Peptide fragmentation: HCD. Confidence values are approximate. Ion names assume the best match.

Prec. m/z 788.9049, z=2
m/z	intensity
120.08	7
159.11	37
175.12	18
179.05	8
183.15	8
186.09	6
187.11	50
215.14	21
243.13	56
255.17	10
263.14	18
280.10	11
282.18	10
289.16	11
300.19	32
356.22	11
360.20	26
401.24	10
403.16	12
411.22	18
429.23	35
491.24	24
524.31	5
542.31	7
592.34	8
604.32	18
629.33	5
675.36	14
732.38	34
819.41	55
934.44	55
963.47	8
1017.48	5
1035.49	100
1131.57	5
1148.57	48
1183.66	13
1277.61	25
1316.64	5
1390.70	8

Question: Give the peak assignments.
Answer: 175.12: y1; 289.16: y2; 360.20: y3; 491.24: y4; 604.32: y5; 675.36: y6; 732.38: y7; 819.41: y8; 934.44: y9; 1035.49: y10; 1148.57: y11; 1277.61: y12; 1390.70: y13; 187.11: b2; 300.19: b3; 429.23: b4; 542.31: b5; 1017.48: y10-H2O; 282.18: b3-H2O; 411.22: b4-H2O; 524.31: b5-H2O; 159.11: a2; 401.24: a4; 186.09: int AN; 215.14: int LT; 243.13: int LE; 356.22: int LEL

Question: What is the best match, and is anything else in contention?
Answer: SVLELTDSGALMANR
Match confidence: 99%

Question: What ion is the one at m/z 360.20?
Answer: It is y3 at m/z 360.20: the last 3 residues (ANR), charge 1+.

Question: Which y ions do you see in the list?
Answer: y1, y2, y3, y4, y5, y6, y7, y8, y9, y10, y11, y12 and y13.

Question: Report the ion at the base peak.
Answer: The ion at m/z 1035.49 is y10, corresponding to the last 10 residues (TDSGALMANR), charge 1+.